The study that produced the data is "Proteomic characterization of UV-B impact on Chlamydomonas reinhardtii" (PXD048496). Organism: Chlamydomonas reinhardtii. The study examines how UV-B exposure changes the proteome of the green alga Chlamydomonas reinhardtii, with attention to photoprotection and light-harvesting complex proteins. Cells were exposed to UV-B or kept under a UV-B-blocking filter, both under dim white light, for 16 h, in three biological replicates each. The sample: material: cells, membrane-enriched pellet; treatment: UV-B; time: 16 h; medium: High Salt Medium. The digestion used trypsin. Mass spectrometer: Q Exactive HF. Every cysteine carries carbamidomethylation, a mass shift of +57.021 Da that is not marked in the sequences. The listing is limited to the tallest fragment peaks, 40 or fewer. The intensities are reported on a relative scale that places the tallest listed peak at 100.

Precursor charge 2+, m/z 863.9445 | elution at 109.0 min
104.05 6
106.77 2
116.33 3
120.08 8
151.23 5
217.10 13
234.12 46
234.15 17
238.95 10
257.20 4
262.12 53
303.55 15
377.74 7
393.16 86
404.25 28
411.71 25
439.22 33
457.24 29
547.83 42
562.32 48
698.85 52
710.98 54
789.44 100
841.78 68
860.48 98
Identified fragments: 104.05 = M immonium, 120.08 = F immonium, 234.12 = a2, 234.15 = y2, 262.12 = b2, 393.16 = b3, 404.25 = y4, 562.32 = y6, 789.44 = y9, 860.48 = y10
Candidate: NFMVDFLAGGLSAAVSK (probable)
Modifications: none | Elemental formula: C78H123N19O23S | Matched intensity: 58% | Backbone bonds with an ion: 7 of 16 | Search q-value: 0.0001 | Species: Chlamydomonas reinhardtii